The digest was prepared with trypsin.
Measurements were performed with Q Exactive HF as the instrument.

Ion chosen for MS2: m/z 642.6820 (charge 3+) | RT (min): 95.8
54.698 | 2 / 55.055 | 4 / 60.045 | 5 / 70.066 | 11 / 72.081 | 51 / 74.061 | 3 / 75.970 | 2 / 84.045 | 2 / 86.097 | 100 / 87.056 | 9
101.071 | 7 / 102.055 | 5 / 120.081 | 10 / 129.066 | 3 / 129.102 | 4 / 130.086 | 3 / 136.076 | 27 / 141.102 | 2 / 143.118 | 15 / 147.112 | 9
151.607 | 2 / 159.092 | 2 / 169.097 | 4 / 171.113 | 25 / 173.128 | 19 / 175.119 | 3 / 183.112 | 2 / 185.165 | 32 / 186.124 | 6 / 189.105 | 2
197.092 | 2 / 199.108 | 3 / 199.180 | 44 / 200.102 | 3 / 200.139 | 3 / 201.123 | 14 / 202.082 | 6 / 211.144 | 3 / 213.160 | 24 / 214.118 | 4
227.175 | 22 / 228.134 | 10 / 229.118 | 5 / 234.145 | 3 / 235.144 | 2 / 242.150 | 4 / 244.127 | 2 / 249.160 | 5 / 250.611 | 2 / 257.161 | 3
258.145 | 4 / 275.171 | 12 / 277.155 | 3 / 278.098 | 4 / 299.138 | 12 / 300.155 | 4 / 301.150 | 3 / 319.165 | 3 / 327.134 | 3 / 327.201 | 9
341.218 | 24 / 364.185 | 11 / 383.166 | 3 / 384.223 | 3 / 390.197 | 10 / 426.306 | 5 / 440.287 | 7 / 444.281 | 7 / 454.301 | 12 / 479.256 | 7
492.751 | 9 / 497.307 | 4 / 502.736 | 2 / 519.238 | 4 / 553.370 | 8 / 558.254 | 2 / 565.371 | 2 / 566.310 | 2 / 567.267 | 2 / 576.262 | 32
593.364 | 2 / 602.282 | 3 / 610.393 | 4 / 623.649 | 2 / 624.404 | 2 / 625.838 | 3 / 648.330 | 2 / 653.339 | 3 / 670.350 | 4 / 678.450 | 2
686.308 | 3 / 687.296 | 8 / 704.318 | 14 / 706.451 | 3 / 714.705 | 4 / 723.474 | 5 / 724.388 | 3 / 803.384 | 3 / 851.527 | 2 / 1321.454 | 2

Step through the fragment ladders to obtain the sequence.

The neutral mass calculated from the precursor m/z 642.6820 and charge 3+ is 1925.024 Da.

The y series goes from the C-terminus, and its starting value is water plus a proton (19.018):
y1 147.112: +128.094 = K
y2 275.171: +128.059 = Q
y3 390.197: +115.026 = D
y4 519.238: +129.041 = E
y5 576.262: +57.024 = G
y6 704.318: +128.056 = Q
y7 803.384: +99.066 = V
Subtract the last y ion from the whole peptide (MH+): 1122.65 = an unresolved gap

Take a proton (1.007) as the start and read the b series from the N-terminus:
b2 227.175: +226.168 = a mass that would fit L/I + L/I
b3 341.218: +114.043 = N
b4 454.301: +113.083 = L/I
b5 553.370: +99.069 = V
b6 610.393: +57.023 = G
b7 723.474: +113.081 = L/I
b(n) 851.527: +128.053 = a gap that could be Q, or A + G

b 851.527 plus y 803.384 differs from the neutral mass plus two protons by 272.13 = an unresolved gap

So far the sequence reads [226.168]NLVGL[128.053][272.13]VQGEDQK, with masses in place of the unread parts. Mass does not tell L from I, so L stands for either.

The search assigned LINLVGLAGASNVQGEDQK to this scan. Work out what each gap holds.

LI weighs 226.168, for the gap of 226.168.
AG weighs 128.059, for the gap of 128.053.
ASN weighs 272.112, for the gap of 272.13.
The peptide's calculated mass is 1925.022 Da.

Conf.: 0.99
What each peak is:
m/z 60.045: imm S
m/z 72.081: imm V
m/z 74.061: y1 2+
m/z 84.045: imm E-H2O
m/z 86.097: imm L/I
m/z 87.056: imm N
m/z 101.071: imm Q
m/z 102.055: imm E
m/z 129.066: int AG
m/z 129.102: y1-H2O
m/z 130.086: y1-NH3
m/z 143.118: int GL-CO
m/z 147.112: y1
m/z 171.113: int GL
m/z 185.165: int LV-CO
m/z 186.124: int NV-CO
m/z 199.180: a2
m/z 200.102: int AGA
m/z 200.139: int IN-CO
m/z 202.082: int SN
m/z 213.160: int LV
m/z 214.118: int NV
m/z 227.175: b2
m/z 228.134: int IN
m/z 242.150: int GLA
m/z 257.161: y2-H2O
m/z 258.145: y2-NH3
m/z 275.171: y2
m/z 301.150: int SNV
m/z 327.201: int NLV
m/z 341.218: b3
m/z 384.223: int NLVG
m/z 390.197: y3
m/z 426.306: a4
m/z 440.287: int INLV
m/z 454.301: b4
m/z 502.736: y9 2+
m/z 519.238: y4
m/z 553.370: b5
m/z 558.254: y5-H2O
m/z 576.262: y5
m/z 593.364: b6-NH3
m/z 602.282: y12 2+
m/z 610.393: b6
m/z 686.308: y6-H2O
m/z 687.296: y6-NH3
m/z 704.318: y6
m/z 706.451: b7-NH3
m/z 723.474: b7
m/z 803.384: y7
m/z 851.527: b9